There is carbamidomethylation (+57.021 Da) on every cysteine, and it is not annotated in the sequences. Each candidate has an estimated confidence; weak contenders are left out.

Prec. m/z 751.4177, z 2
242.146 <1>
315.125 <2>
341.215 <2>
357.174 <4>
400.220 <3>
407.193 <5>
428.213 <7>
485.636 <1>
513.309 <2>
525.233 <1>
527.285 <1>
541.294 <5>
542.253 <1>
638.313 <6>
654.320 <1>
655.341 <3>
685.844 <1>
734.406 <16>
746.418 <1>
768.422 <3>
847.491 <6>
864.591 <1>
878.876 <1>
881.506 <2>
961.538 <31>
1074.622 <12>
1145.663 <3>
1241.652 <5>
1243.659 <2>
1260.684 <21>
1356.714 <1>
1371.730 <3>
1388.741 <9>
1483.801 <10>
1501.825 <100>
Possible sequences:
* LQDAINILK(+86.04)EMK [90%]
Modifications: hydroxyisobutyrylation on K9; Molecular formula: C66H116N16O21S; Theoretical neutral mass: 1500.8222 Da; Protein's organism: Mus musculus; Precursor neutral mass: 1500.821 Da
Explained peaks:
242.146 <1> (b2)
315.125 <2> (none)
341.215 <2> (int INI)
357.174 <4> (b3)
400.220 <3> (a4)
407.193 <5> (y3)
428.213 <7> (b4)
485.636 <1> (none)
513.309 <2> (none)
525.233 <1> (none)
527.285 <1> (none)
541.294 <5> (b5)
542.253 <1> (none)
638.313 <6> (b6-NH3)
654.320 <1> (none)
655.341 <3> (b6)
685.844 <1> (none)
734.406 <16> (y5)
746.418 <1> (none)
768.422 <3> (b7)
847.491 <6> (y6)
864.591 <1> (none)
878.876 <1> (none)
881.506 <2> (b8)
961.538 <31> (y7)
1074.622 <12> (y8)
1145.663 <3> (y9)
1241.652 <5> (none)
1243.659 <2> (y10-NH3)
1260.684 <21> (y10)
1356.714 <1> (none)
1371.730 <3> (y11-NH3)
1388.741 <9> (y11)
1483.801 <10> (none)
1501.825 <100> (precursor)

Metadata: The sample was sourced from Mus musculus. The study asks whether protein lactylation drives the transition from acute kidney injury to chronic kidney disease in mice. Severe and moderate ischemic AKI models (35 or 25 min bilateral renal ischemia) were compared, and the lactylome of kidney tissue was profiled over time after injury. Recorded for this sample: material: kidney. Protease for the digest: trypsin. Data were collected on timsTOF Pro. The software merged each recognised isotope cluster into one peak at charge 1.